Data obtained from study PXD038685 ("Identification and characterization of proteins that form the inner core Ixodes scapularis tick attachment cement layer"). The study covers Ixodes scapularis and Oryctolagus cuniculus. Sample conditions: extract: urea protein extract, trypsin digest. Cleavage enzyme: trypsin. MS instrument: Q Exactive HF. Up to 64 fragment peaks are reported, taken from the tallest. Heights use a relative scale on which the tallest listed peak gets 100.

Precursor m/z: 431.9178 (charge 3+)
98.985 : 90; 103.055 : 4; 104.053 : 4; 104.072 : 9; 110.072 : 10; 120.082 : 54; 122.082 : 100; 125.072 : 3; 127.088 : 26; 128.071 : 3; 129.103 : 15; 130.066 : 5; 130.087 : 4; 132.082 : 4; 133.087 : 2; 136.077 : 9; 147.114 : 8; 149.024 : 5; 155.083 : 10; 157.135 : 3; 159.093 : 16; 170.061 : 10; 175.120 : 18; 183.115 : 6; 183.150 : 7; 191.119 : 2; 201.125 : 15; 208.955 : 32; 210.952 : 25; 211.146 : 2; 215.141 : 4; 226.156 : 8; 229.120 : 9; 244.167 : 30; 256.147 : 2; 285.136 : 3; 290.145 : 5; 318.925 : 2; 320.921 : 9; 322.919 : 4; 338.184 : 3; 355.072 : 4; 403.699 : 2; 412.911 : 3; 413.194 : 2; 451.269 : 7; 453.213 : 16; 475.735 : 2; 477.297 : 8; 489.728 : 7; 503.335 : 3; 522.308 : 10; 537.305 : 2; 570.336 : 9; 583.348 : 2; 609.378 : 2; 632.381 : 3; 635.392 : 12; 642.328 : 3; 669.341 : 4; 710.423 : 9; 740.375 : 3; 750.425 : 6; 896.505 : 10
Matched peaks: a2 127.088, y1-18 129.103, y1-17 130.087, y1 147.114, b2 155.083, imm W 159.093, y2-18 226.156, y2 244.167, y10^3+ 412.911, y8^2+ 477.297, y9^2+ 570.336, y5 583.348
Suggested sequence: GPWTLRPLEPK (confidence 99%)
Mods: none; Theoretical neutral mass: 1292.7241 Da; Error: +5.8 ppm; Backbone bonds with an ion: 6 of 10; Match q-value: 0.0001; Organism: Ixodes scapularis; Residues whose order the peaks leave open: T4-R6, P7-E9